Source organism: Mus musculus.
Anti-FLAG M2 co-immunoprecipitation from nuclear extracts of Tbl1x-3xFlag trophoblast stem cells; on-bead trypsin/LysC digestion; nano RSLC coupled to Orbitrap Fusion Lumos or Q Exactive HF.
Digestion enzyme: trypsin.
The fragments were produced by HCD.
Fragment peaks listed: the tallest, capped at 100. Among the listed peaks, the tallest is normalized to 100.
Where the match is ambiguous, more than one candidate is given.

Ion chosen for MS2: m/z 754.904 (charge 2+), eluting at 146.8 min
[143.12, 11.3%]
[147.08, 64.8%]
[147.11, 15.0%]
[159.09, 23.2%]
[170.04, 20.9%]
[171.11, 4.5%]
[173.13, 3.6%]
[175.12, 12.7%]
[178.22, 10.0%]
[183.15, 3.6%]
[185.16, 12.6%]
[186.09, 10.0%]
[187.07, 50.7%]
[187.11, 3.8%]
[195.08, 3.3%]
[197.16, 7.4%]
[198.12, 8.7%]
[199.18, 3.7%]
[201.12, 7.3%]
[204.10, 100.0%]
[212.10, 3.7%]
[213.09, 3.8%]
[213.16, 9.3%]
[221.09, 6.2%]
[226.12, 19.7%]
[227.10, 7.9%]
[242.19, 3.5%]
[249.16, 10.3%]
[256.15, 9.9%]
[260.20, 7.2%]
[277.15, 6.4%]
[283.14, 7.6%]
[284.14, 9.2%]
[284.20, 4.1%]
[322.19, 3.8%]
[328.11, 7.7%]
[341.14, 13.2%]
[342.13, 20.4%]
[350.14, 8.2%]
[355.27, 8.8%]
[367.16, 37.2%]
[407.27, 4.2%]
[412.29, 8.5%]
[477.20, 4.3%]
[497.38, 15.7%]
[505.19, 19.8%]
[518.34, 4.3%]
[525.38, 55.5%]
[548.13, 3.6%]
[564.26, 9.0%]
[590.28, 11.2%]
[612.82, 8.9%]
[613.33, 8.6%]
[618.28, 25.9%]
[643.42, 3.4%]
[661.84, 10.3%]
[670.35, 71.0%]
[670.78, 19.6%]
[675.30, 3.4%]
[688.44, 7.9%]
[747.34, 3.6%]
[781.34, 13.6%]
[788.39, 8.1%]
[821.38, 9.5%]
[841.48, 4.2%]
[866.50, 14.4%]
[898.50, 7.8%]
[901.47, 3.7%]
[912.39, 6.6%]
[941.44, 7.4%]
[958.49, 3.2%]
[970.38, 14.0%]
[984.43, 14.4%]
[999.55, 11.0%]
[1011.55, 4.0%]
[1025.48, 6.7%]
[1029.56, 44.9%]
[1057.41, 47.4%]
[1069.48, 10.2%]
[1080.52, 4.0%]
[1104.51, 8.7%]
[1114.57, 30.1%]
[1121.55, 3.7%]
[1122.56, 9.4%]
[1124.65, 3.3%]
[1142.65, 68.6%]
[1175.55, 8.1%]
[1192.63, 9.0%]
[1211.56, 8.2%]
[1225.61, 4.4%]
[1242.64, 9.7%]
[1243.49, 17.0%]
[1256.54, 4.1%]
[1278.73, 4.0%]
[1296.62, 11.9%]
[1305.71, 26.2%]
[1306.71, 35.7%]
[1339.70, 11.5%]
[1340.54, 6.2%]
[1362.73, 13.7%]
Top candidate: KLLGLPEDYLYGQ
Probability correct: 99%
Modified residues: none
Molecular formula: C71H109N15O21
Backbone bonds with an ion: 9 of 12
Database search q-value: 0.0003
Organism: Mus musculus
Observed mass: 1507.793 Da
Termini: one end was not made by the enzyme
Assigned peaks:
147.08 → y1+
204.10 → y2+
367.16 → y3+
984.43 → y8+
242.19 → b2+
355.27 → b3+
412.29 → b4+
525.38 → b5+
866.50 → b8+
1029.56 → b9+
1142.65 → b10+
1305.71 → b11+
1362.73 → b12+
186.09 → y2-H2O+
187.07 → y2-NH3+
350.14 → y3-NH3+
1011.55 → b9-H2O+
497.38 → a5+
284.20 → int(LLG)
342.13 → int(PED)
505.19 → int(PEDY)
618.28 → int(PEDYL)
781.34 → int(PEDYLY)
1306.71 → b11+ isotope